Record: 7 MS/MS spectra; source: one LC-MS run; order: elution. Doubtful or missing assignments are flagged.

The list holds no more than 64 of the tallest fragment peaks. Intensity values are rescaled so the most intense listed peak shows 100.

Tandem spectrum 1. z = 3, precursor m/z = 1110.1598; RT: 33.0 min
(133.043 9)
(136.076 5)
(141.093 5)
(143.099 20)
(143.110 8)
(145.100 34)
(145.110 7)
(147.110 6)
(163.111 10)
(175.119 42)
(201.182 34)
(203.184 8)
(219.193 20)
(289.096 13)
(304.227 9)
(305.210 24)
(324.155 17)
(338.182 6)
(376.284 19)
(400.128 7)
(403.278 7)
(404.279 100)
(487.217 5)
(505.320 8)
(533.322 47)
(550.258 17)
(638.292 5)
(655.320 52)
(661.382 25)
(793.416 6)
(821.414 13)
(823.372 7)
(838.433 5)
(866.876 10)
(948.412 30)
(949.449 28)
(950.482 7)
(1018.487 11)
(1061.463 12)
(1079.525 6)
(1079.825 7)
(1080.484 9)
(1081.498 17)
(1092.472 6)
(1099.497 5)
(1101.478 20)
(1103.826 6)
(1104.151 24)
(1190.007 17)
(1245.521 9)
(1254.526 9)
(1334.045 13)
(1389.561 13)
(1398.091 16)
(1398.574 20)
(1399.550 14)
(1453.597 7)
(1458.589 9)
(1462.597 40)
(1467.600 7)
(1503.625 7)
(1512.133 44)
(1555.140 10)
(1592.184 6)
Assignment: (itraq8)-VEQC(cam)QC(cam)PPEYSGLSC(cam)EQC(cam)RPGYYR as its M+1 isotope
Est. probability: 99%
PTMs: an iTRAQ 8-plex tag on the N-terminus, carbamidomethylation on C4, carbamidomethylation on C6, carbamidomethylation on C15 and carbamidomethylation on C18; Calculated mass: 3326.4520 Da; Matched intensity: 60%; Measured neutral mass: 3327.458 Da (M+1 peak); Order not fixed by the main ion series: C6-P7, P8-E9, G12-E16, Q17-R19, P20-Y22
Interpreted peaks: imm C(cam) (133.043), imm Y (136.076), y(1) (175.119), int QC(cam) (289.096), int PPE (324.155), y(2) (338.182), a(1) (376.284), b(1) (404.279), int PPEY (487.217), b(2) (533.322), y(8) 2+ (550.258), y(5)-NH3 (638.292), y(5) (655.320), b(3) (661.382), a(4) (793.416), b(4) (821.414), y(13) 2+ (823.372), y(14) 2+ (866.876), y(15) 2+ (948.412), y(17) 2+ (1061.463), b(6)-NH3 (1092.472), y(8) (1099.497), y(18)-NH3 2+ (1101.478), precursor-H2O 3+ (1103.826), precursor-NH3 3+ (1104.151), y(19) 2+ (1190.007), y(20)-NH3 2+ (1245.521), y(21) 2+ (1334.045), y(22)-NH3 2+ (1389.561), y(22) 2+ (1398.091), y(23)-H2O 2+ (1453.597), y(11)-NH3 (1458.589), y(23) 2+ (1462.597)

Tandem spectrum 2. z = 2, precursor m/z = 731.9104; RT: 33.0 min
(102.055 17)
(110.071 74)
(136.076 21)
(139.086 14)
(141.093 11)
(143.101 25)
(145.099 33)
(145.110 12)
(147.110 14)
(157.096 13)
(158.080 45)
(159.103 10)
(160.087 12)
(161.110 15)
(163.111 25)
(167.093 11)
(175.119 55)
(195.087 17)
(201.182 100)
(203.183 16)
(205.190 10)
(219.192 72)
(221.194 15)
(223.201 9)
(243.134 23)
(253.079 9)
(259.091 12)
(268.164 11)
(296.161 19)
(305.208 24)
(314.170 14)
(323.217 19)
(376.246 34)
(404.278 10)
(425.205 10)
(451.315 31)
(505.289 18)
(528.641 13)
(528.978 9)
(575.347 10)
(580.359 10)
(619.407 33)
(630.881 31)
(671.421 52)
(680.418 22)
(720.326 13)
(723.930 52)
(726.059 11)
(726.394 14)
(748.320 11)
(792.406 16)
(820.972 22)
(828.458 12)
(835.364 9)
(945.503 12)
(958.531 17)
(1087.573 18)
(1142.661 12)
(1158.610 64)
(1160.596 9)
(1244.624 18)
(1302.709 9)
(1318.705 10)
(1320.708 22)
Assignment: (itraq8)-AETADGIVGVAR
Est. probability: 60%
Measured neutral mass: 1461.806 Da
Interpreted peaks: imm E (102.055), y(1) (175.119), b(1) (376.246), b(2) (505.289), y(7) (671.421), b(5) (792.406), y(10) (958.531), y(11) (1087.573)

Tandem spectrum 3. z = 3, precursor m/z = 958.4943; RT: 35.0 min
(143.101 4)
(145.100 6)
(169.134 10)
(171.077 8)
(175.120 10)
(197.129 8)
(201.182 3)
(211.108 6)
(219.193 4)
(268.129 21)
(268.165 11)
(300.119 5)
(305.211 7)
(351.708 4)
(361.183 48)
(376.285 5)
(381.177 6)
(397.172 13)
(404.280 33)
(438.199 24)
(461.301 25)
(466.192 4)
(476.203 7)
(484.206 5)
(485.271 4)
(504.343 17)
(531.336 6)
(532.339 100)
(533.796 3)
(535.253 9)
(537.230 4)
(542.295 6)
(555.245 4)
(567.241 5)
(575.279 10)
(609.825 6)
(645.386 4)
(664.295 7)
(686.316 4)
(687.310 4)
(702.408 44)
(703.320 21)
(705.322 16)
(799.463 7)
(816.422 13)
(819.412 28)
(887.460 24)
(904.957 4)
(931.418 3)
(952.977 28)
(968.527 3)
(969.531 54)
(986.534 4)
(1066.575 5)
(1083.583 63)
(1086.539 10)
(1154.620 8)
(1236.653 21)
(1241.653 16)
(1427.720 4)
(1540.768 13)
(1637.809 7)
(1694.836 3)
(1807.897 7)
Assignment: (itraq8)-VGAP(ox)GPP(ox)GPP(ox)GPP(ox)GESAPVAIQVDGER
Est. probability: 75%
Measured neutral mass: 2872.461 Da
Interpreted peaks: int PV-CO (169.134), int P(ox)G (171.077), y(1) (175.120), int PV (197.129), int PP(ox) (211.108), int P(ox)GP (268.129), int APV (268.165), int P(ox)GE (300.119), whole tag (305.211), y(3) (361.183), a(1) (376.285), int P(ox)GPP(ox) (381.177), int PP(ox)GE (397.172), b(1) (404.280), int P(ox)GPP(ox)G (438.199), b(2) (461.301), int PP(ox)GES (484.206), a(3) (504.343), b(3) (532.339), int P(ox)GPP(ox)GP (535.253), y(10) 2+ (542.295), int PP(ox)GESA (555.245), int P(ox)GPP(ox)GE (567.241), y(5) (575.279), b(4) (645.386), y(6)-NH3 (686.316), b(5) (702.408), b(6) (799.463), y(7) (816.422), y(16) 2+ (819.412), y(8) (887.460), y(19) 2+ (952.977), y(9)-H2O (968.527), b(8) (969.531), y(9) (986.534), b(9) (1066.575), y(10) (1083.583), y(22) 2+ (1086.539), y(11) (1154.620), b(11) (1236.653), y(12) (1241.653), y(14) (1427.720), y(15) (1540.768), y(16) (1637.809), y(17) (1694.836), y(18) (1807.897)

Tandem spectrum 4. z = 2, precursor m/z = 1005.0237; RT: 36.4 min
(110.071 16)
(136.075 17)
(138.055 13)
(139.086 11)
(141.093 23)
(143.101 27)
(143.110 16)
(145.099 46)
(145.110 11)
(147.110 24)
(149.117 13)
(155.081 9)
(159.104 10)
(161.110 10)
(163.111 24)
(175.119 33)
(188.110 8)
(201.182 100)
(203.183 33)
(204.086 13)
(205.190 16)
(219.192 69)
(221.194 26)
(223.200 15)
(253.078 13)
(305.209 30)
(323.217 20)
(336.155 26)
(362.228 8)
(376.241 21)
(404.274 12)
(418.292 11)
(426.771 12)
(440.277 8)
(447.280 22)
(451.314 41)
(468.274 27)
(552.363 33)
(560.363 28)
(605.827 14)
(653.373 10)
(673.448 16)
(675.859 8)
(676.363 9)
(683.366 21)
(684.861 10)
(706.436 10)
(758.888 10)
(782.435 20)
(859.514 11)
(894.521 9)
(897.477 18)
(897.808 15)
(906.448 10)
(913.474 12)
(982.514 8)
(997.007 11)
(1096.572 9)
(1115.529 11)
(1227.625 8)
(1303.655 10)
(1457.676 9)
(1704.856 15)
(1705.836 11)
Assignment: (itraq8)-YSQVMSN(deam)NLDTK(itraq8)
Est. probability: 98%
PTMs: an iTRAQ 8-plex tag on the N-terminus, deamidation on N7 and an iTRAQ 8-plex tag on K12; Calculated mass: 2008.0397 Da; Matched intensity: 22%; Measured neutral mass: 2008.033 Da; Order not fixed by the main ion series: S2-Q3, S6-N7, N8-D10
Interpreted peaks: imm Y (136.075), whole tag (305.209), a(1) (440.277), y(1) (451.314), b(1) (468.274), y(2) (552.363), b(3) (683.366), b(4) (782.435), y(5) (894.521), b(5) (913.474), b(6)-H2O (982.514), y(7) (1096.572), b(7) (1115.529), y(8) (1227.625), b(10) (1457.676)

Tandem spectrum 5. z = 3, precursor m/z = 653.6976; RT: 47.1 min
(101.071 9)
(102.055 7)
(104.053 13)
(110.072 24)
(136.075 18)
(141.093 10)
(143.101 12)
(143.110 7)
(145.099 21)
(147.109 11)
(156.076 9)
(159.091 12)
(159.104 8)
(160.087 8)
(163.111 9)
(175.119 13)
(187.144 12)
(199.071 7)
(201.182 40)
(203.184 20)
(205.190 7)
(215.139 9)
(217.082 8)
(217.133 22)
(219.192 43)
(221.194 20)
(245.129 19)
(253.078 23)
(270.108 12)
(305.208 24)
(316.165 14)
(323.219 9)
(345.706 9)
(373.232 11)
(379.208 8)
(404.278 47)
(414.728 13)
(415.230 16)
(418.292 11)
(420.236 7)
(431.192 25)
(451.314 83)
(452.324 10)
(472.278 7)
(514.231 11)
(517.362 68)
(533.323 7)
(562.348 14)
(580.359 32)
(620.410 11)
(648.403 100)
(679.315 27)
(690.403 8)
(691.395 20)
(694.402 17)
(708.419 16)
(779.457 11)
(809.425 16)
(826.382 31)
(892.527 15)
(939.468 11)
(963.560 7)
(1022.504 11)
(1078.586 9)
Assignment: (itraq8)-VLMPFADTAQEK(itraq8) as its M+1 isotope
Est. probability: 99%
PTMs: an iTRAQ 8-plex tag on the N-terminus and an iTRAQ 8-plex tag on K12; Calculated mass: 1957.0804 Da; Matched intensity: 44%; Measured neutral mass: 1958.071 Da (M+1 peak); Order not fixed by the main ion series: P4-F5
Interpreted peaks: imm Q (101.071), imm E (102.055), imm M (104.053), int PFA (316.165), y(3)-H2O 2+ (345.706), b(1) (404.278), int PFAD (431.192), y(1) (451.314), b(2) (517.362), y(2)-H2O (562.348), y(2) (580.359), a(3) (620.410), b(3) (648.403), y(3)-H2O (690.403), y(3)-NH3 (691.395), y(3) (708.419), y(4) (779.457), b(5) (892.527), b(6) (963.560), b(7) (1078.586)

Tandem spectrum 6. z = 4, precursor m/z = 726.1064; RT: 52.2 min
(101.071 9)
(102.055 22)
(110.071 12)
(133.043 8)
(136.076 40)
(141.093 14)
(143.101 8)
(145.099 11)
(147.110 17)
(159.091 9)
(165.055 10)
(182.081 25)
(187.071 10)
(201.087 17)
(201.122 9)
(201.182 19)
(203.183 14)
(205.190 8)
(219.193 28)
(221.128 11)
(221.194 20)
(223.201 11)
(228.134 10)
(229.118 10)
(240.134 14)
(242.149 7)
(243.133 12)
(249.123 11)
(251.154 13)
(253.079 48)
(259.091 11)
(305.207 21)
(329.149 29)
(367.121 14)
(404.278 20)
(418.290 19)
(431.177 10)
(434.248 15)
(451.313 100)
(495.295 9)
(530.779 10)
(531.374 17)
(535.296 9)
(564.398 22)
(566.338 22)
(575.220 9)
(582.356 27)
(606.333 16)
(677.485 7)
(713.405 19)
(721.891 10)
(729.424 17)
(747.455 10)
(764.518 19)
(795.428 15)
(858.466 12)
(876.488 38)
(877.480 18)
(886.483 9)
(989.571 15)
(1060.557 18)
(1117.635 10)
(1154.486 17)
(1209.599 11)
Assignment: (itraq8)-ETAC(cam)N(deam)SGEFVVDLNPSYFDK(itraq8)
Est. probability: 75%
Other candidates: (itraq8)-ETAC(cam)NSGEFVVDLN(deam)PSYFDK(itraq8) (confidence 5%)
Too few site-determining ions to place the modification firmly.
Measured neutral mass: 2900.396 Da
Interpreted peaks, assuming the first: imm E (102.055), imm C(cam) (133.043), imm Y (136.076), whole tag (305.207), b(1) (434.248), y(1) (451.313), y(6) 2+ (530.779), b(2) (535.296), y(2) (566.338), b(3) (606.333), y(3) (713.405), y(6) (1060.557), b(8) (1154.486)

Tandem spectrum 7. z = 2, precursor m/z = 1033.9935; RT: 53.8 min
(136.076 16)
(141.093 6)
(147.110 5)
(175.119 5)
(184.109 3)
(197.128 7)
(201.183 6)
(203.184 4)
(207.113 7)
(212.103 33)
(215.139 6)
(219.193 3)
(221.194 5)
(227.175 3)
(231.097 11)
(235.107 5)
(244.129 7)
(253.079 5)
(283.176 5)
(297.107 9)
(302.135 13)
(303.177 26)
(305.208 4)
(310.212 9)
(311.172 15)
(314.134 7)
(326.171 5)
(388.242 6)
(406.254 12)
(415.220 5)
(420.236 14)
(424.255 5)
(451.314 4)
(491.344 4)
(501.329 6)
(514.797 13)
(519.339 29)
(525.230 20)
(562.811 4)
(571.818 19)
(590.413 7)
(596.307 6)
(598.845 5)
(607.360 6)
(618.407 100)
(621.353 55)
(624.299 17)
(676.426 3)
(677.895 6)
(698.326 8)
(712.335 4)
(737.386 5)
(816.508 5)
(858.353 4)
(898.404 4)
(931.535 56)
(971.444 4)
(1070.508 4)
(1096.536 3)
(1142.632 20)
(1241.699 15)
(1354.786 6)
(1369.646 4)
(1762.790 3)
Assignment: (itraq8)-DYDC(cam)IVVGEFFN(deam)QR
Est. probability: 85%
PTMs: an iTRAQ 8-plex tag on the N-terminus, carbamidomethylation on C4 and deamidation on N12; Calculated mass: 2065.9722 Da; Matched intensity: 14%; Measured neutral mass: 2065.972 Da; Order not fixed by the main ion series: Y2-D3, G8-E9, F10-N12
Interpreted peaks: imm Y (136.076), y(1) (175.119), y(2) (303.177), b(1) (420.236), y(10)-H2O 2+ (596.307), b(3) (698.326), y(5) (712.335), b(4) (858.353), y(7) (898.404), b(5) (971.444), b(6) (1070.508), y(9) (1096.536), y(11) (1369.646)

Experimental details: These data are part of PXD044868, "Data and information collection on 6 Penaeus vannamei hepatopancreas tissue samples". The biological source of the sample is Penaeus vannamei. Enzyme used for proteolysis: trypsin. Instrument = Q Exactive HF.